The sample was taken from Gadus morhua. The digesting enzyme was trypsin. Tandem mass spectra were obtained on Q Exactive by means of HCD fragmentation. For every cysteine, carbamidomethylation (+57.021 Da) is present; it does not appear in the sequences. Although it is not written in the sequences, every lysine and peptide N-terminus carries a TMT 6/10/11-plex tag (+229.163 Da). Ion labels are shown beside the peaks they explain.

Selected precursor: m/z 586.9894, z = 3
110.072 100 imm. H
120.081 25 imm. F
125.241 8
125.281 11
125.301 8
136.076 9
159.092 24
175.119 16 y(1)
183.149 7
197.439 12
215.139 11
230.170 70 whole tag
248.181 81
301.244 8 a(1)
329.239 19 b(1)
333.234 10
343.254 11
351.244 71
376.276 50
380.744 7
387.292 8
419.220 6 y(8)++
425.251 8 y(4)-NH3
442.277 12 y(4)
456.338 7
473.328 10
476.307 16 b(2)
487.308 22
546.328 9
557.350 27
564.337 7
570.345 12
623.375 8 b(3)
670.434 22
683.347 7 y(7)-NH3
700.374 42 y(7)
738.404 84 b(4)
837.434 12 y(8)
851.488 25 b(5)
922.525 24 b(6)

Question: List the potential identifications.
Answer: VFFDLAHNGSPLGR
Probability correct: 99%

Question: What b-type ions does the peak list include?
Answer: b1, b2, b3, b4, b5 and b6.

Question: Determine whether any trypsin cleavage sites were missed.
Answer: Missed cleavages: none.

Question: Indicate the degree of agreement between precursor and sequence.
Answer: The m/z calculates to 586.9878, so the error is +2.7 ppm.

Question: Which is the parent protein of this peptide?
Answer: Peptidyl-prolyl cis-trans isomerase (LOC115545253, A0A8C4ZFZ2), residues 6 to 19.